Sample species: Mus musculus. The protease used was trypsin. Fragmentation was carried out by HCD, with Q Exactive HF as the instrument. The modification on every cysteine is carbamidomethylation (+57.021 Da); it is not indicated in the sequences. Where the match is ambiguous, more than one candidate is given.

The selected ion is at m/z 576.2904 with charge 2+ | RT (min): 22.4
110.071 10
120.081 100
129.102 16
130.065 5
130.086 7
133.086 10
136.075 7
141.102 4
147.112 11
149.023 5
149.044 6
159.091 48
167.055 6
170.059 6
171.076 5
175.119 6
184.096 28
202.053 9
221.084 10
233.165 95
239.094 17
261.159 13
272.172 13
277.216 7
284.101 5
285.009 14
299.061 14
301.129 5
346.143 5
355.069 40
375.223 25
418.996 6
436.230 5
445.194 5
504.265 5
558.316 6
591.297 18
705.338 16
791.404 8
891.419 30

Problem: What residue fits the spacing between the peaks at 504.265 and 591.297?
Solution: The match is serine (S): gap 87.032, residue mass 87.032.

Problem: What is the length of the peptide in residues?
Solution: 8 residues long.

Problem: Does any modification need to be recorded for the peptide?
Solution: Yes, the following: succinylation on K7.

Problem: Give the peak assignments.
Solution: 120.08: immonium F, 129.10: y1-H2O+, 130.09: y1-NH3+, 147.11: y1+, 159.09: immonium W, 233.17: a2+, 261.16: b2+, 301.13: internal-WN, 375.22: y2+, 445.19: internal-SEK(succ), 504.27: y3+, 591.30: y4+, 705.34: y5+, 891.42: y6+

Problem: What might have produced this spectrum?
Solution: FIWNSEK(succ)K
Match probability: 99%
Other candidates: none close

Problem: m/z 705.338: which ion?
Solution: m/z 705.338 is y5+: the last 5 residues (NSEKK), charge 1+.